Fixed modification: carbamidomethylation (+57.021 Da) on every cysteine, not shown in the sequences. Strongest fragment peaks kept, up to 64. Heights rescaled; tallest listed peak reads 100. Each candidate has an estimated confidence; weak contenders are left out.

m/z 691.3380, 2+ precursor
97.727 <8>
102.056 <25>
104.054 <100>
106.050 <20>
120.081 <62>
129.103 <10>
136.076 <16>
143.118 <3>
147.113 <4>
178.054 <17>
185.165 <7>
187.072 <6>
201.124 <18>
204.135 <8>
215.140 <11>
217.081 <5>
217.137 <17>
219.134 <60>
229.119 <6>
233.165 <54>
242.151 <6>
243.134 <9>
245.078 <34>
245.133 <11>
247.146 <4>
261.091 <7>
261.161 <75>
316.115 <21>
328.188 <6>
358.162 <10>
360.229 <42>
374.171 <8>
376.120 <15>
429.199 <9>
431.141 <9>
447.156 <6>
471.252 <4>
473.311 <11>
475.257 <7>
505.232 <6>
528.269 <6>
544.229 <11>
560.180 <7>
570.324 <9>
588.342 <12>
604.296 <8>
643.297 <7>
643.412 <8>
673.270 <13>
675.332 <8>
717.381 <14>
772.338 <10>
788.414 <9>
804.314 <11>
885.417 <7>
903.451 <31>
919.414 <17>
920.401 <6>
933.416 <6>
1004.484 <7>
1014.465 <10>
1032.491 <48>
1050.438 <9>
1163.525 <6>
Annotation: y1 at 106.050, y2 at 219.134, b2 at 261.161, b3 at 360.229, b4 at 473.311, b5 at 588.342, b6 at 717.381, b7 at 788.414, b8 at 903.451, b9 at 1032.491, b10 at 1163.525, y2-H2O at 201.124, b5-H2O at 570.324, b9-H2O at 1014.465, a2 at 233.165, int(AD) at 187.072, int(DE-CO) at 217.081, int(ML-CO) at 217.137, int(LD) at 229.119, int(DE) at 245.078, int(ML) at 245.133, int(FV) at 247.146, int(EM) at 261.091, int(DEA) at 316.115, int(VLD) at 328.188, int(LDE) at 358.162, int(DEM) at 376.120, int(LDEA) at 429.199, int(DEAD) at 431.141, int(ADEM) at 447.156, int(FVLD) at 475.257, imm. E at 102.056, imm. M at 104.054, imm. F at 120.081
Best match: LFVLDEADEMLS, probability 0.99
PTMs: none
Calculated monoisotopic mass: 1380.6483 Da
Error: +9.5 ppm
Intensity explained: 75%
Backbone bonds with an ion: 10 of 11
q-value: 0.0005
Protein match: RNA helicase (NEMVEDRAFT_v1g236625, A7RTJ5)
Organism: Nematostella vectensis
Precursor neutral mass: 1380.661 Da
Order taken from the database: L1-F2

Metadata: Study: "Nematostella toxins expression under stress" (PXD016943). Sample origin: Nematostella vectensis. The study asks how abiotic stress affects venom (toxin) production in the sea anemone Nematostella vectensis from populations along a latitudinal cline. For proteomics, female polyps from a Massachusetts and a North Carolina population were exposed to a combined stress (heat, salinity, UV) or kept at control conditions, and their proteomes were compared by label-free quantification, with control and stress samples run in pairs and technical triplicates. Sample conditions: material: whole polyps (3 females pooled); strain: North Carolina population; treatment: control (20 °C, normal conditions). Proteins were digested with trypsin. These are HCD spectra acquired on Q Exactive.